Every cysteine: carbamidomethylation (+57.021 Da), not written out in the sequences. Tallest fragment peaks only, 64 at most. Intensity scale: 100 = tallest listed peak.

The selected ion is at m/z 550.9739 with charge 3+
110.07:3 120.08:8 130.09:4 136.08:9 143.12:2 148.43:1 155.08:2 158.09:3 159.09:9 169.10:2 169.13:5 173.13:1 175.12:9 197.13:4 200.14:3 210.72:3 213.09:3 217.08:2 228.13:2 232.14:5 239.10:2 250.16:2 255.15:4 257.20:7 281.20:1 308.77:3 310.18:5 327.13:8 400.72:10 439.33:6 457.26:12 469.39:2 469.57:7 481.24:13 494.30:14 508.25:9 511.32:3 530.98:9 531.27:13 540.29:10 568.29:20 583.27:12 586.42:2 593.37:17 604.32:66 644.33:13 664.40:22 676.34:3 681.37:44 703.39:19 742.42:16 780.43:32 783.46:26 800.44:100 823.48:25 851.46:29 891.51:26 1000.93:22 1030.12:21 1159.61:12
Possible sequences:
1) ANRPELVAPVFNAPR (confident)
Mods: none
Error: -0.2 ppm
Explained intensity: 54%
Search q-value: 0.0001
Assignments:
F immonium	120.08
a2	158.09
AP internal	169.10
PV-CO internal	169.13
y1	175.12
PV internal	197.13
y2-NH3	255.15
y7 2+	400.72
y4	457.26
a5	540.29
b5	568.29
y5	604.32
b6	681.37
y6	703.39
b7	780.43
y7	800.44
a8	823.48
b8	851.46

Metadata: The sample was taken from Chlamydomonas reinhardtii. Protein digestion was performed with trypsin. Mass spectrometer used: Q Exactive HF.